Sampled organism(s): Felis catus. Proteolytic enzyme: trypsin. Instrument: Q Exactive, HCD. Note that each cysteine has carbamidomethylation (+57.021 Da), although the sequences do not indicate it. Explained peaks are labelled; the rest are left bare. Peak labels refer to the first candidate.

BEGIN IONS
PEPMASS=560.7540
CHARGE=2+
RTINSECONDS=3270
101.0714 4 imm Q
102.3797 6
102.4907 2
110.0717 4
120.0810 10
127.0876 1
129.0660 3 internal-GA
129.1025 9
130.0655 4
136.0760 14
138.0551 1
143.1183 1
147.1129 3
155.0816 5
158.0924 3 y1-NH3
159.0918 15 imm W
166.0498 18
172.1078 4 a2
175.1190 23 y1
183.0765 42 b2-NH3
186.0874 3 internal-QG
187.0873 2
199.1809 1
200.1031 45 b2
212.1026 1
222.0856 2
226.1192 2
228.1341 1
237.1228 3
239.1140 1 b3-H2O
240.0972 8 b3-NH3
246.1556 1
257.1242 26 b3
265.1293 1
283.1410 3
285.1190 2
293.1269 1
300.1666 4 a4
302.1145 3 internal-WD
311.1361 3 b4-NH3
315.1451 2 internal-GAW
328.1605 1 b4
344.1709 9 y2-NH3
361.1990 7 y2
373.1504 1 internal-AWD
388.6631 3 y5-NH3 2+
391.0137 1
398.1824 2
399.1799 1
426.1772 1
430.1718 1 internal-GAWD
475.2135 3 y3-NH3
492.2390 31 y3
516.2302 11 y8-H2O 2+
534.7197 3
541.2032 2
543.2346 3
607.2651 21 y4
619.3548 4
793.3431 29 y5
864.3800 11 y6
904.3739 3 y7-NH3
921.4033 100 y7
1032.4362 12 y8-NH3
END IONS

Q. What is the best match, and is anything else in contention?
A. AQGAWDMWR (99%)

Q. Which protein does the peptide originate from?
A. Serum amyloid A protein (SAA1, P19707), residues 28 to 36; the same sequence is also encoded elsewhere (other genes: 1).